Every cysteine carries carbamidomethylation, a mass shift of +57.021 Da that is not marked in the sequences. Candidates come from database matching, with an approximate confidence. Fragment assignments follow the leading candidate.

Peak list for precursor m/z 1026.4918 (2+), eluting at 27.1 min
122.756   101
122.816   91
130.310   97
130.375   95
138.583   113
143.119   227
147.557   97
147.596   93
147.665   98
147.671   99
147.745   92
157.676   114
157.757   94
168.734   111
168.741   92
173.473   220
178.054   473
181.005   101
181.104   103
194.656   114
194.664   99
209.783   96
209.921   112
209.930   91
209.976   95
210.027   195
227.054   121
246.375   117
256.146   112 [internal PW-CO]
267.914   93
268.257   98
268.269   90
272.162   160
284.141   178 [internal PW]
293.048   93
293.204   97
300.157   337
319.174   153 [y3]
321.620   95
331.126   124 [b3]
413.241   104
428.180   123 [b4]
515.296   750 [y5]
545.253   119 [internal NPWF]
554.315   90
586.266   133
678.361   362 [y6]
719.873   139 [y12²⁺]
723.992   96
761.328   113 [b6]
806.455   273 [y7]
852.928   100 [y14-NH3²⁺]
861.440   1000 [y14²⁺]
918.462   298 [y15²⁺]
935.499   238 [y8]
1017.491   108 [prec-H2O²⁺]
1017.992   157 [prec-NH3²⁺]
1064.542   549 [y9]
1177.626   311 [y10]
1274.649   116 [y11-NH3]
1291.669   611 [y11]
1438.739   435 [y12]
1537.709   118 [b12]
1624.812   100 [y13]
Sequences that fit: {"TDNPWFNIEEKYPVGSR": "99%"}
Chemical formula: C93H134N24O29
Calculated mass: 2050.9749 Da
Matched intensity: 57%
Cleavages seen: 12 of 16
Order not shown by the fragments: T1-D2, P13-V14, G15-R17

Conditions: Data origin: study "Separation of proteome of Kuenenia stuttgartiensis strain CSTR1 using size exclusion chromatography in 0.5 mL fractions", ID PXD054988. Taxon: Candidatus Kuenenia stuttgartensis. Sample details: run type: fraction series; strain: CSTR1; material: cell extract; extract: size exclusion fraction F4 (0.5 mL); fraction: F4. Digestion of the proteins employed trypsin. MS/MS on Orbitrap Fusion, fragmentation by HCD.